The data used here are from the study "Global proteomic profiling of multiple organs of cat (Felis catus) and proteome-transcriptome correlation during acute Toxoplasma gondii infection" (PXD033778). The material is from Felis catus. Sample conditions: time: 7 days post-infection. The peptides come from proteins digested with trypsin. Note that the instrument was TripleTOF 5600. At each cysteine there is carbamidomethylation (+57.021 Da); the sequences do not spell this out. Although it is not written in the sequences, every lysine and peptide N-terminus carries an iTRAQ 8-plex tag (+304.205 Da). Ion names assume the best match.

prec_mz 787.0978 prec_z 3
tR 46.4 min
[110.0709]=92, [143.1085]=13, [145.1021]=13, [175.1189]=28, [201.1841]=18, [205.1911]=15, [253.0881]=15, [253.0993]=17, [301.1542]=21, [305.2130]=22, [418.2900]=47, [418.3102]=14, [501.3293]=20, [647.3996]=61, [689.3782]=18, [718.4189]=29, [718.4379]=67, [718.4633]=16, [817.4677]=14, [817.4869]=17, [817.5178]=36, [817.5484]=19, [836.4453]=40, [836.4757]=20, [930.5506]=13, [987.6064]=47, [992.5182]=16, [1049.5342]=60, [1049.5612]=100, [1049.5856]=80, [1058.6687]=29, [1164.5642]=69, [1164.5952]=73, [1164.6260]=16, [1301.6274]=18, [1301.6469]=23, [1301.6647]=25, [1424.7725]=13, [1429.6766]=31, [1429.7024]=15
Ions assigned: 175.1189 = y(1) +R; 689.3782 = y(6); 836.4453 = y(7) +F; 992.5182 = y(9) +GV; 1049.5612 = y(10) +G; 1164.5952 = y(11) +D; 1301.6469 = y(12) +H; 1429.7024 = y(14) +GA; 418.2900 = b(1) +I; 647.3996 = b(3) +TQ; 718.4379 = b(4) +A; 817.5178 = b(5) +V; 987.6064 = b(7) +LG; 1058.6687 = b(8) +A; 1424.7725 = b(12); 501.3293 = b(2)-H2O; 110.0709 = immonium H; 305.2130 = cleaved tag
Matches:
  ITQAVLGAHDGGVFGLCALR, probability 99%
PTMs: only the fixed ones; Monoisotopic mass: 2358.2785 Da; Bonds covered: 14 of 19; Precursor neutral mass: 2358.272 Da; Order not fixed by the main ion series: T2-Q3, G15-L19